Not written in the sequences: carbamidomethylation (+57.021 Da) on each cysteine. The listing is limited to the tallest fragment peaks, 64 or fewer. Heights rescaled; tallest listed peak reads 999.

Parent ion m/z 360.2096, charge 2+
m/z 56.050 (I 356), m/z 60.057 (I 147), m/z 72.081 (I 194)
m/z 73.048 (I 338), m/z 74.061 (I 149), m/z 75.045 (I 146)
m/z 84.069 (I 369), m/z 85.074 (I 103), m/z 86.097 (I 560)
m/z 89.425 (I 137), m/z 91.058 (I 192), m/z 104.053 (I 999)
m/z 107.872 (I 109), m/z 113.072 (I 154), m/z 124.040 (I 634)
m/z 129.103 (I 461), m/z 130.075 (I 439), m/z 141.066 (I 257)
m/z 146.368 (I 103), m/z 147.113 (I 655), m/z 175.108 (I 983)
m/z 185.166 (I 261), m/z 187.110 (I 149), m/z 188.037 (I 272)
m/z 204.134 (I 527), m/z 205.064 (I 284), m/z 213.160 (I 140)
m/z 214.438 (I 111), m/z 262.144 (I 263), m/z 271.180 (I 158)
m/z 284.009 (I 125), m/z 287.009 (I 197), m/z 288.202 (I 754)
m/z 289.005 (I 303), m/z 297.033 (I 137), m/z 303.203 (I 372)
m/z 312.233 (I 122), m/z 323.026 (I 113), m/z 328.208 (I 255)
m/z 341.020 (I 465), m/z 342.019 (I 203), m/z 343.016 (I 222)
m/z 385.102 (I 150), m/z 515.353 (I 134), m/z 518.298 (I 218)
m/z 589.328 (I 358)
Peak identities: 147.113 [y1], 204.134 [y2], 303.203 [y3], 515.353 [y5], 205.064 [b2], 129.103 [y1-H2O], 187.110 [y2-NH3], 141.066 [b2-CH4SO], 328.208 [precursor-CH4SO^2], 72.081 [Imm-V], 86.097 [Imm-L/I], 104.053 [Imm-M]
Interpretation: GM(+15.99)IVVGK
Match confidence: 0.95
Other possibilities: none close
Modifications: oxidation on M2; Explained intensity: 35%; Bonds covered: 4 of 6; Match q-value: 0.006; Protein's organism: Streptococcus pneumoniae; Neutral mass: 718.405 Da; Residues whose order the peaks leave open: G1-M2, I3-V4

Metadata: The study's record names Streptococcus pneumoniae TIGR4 and Streptococcus pneumoniae D39. Filtered lysates separated on Superdex 75 SEC; fractions 4-5 concentrated (10 kDa cutoff), run on 12% SDS-PAGE, Coomassie-stained bands excised and trypsin-digested; LC-MS/MS on Q Exactive HF. Enzyme: trypsin. The instrument used was Q Exactive HF.